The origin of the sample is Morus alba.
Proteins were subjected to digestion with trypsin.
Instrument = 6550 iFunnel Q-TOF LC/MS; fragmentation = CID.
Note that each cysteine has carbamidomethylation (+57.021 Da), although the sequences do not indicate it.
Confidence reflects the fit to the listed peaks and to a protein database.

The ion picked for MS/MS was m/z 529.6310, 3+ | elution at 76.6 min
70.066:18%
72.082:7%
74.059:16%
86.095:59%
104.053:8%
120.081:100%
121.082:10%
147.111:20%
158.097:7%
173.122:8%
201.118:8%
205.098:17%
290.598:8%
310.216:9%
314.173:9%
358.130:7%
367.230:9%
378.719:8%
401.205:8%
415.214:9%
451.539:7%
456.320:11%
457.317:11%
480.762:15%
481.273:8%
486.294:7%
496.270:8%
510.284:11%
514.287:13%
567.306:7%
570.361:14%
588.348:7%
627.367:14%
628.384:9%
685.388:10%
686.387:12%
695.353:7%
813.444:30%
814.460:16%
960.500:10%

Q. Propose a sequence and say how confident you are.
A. VTAELLFGADNPVIK 99%

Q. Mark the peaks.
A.
* 120.081 = immonium F
* 86.095 = immonium L/I
* 813.444 = y8
* 147.111 = y1
* 70.066 = immonium P
* 205.098 = internal-FG
* 74.059 = y1 2+
* 480.762 = y9 2+
* 570.361 = y5
* 627.367 = b6
* 514.287 = b5
* 456.320 = y4
* 685.388 = y6
* 121.082 = immonium F 13C
* 960.500 = y9
* 314.173 = internal-AEL
* 401.205 = b4
* 496.270 = b5-H2O
* 378.719 = y7 2+
* 72.082 = immonium V
* 486.294 = a5